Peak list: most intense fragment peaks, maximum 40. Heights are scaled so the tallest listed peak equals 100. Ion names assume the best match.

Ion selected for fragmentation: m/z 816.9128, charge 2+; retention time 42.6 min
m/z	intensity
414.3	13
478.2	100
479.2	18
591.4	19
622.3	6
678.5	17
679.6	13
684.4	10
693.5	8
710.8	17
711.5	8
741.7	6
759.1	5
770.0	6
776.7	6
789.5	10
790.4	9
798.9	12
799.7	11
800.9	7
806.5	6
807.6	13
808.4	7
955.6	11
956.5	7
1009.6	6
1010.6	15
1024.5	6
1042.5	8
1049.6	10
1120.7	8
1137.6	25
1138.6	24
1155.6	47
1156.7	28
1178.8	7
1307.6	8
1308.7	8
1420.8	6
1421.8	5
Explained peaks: [(478.2, "y(4)"), (591.4, "y(5) +L"), (678.5, "y(6) +S"), (806.5, "y(7) +Q"), (1049.6, "y(9) +NE"), (1178.8, "y(10) +E"), (1307.6, "y(11) +E"), (1420.8, "y(12) +L"), (710.8, "y(12) 2+"), (955.6, "b(8)"), (1042.5, "b(9) +S"), (1155.6, "b(10) +L"), (789.5, "y(7)-NH3"), (1024.5, "b(9)-H2O"), (1137.6, "b(10)-H2O"), (479.2, "y(4) M+1"), (956.5, "b(8) M+1"), (1156.7, "b(10) M+1"), (1308.7, "y(11) M+1"), (1421.8, "y(12) M+1")]
Match: IVLEENEQSLPM[+15.9949]SK [very high]
Chemical formula: C69H117N17O26S
Calculated monoisotopic mass: 1631.8076 Da
Share of listed intensity explained: 65%
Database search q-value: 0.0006
Protein match: D-proline reductase (Dithiol) proprotein PrdA (prdA, A0A9P3YR60)
Location: 602-615
Species: Clostridioides difficile
Precursor neutral mass: 1631.811 Da
Order not fixed by the main ion series: I1-V2, N6-E7, P11-K14

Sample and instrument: Species: Clostridioides difficile 050-P50-2011. The peptides come from proteins digested with trypsin. Instrument = LTQ Orbitrap Elite; fragmentation = CID. Fragment tolerance: 0.5 m/z.